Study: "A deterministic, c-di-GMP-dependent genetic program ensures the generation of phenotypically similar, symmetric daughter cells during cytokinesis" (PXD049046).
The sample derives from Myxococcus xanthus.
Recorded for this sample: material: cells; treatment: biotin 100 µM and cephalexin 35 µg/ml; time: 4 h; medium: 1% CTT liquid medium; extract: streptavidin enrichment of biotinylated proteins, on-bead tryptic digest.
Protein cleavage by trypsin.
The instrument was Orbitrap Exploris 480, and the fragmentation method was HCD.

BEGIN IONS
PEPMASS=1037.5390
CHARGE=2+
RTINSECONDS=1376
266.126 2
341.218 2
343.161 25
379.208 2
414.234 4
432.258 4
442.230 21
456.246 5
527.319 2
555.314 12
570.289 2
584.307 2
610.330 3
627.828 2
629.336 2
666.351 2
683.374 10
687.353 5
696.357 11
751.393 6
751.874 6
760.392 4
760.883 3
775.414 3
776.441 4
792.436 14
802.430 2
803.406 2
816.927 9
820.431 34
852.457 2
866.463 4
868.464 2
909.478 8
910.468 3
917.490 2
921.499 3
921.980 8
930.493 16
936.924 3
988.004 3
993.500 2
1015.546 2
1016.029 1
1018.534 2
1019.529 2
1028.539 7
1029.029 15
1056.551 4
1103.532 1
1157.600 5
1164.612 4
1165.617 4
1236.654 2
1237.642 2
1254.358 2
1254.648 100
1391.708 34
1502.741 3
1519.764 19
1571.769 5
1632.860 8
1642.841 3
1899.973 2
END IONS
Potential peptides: {"VDQVIQHPTFGTGYVSAVR": "confident, 99%"}
Modifications: none
Theoretical neutral mass: 2073.0643 Da
Error: -0.4 ppm
Bond coverage: 13 of 18
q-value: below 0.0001
Observed mass: 2073.063 Da
Peaks accounted for: QH internal at 266.126 | QVI internal at 341.218 | b3 at 343.161 | IQH internal at 379.208 | a4 at 414.234 | y4 at 432.258 | b4 at 442.230 | DQVI internal at 456.246 | a5 at 527.319 | b5 at 555.314 | y12(2+) at 627.828 | b6-17 at 666.351 | b6 at 683.374 | y13-18(2+) at 687.353 | y13(2+) at 696.357 | y14-17(2+) at 751.874 | y14(2+) at 760.392 | a7 at 792.436 | b7-18 at 802.430 | b7-17 at 803.406 | y15(2+) at 816.927 | b7 at 820.431 | y8 at 852.457 | y16(2+) at 866.463 | y9 at 909.478 | b8 at 917.490 | y17-17(2+) at 921.980 | y17(2+) at 930.493 | y18(2+) at 988.004 | b9 at 1018.534 | b9 13C at 1019.529 | p-18(2+) at 1028.539 | p-17(2+) at 1029.029 | y10 at 1056.551 | y11 at 1157.600 | y12 at 1254.648 | y13 at 1391.708 | y14-17 at 1502.741 | y14 at 1519.764 | y15 at 1632.860 | b15 at 1642.841 | b18 at 1899.973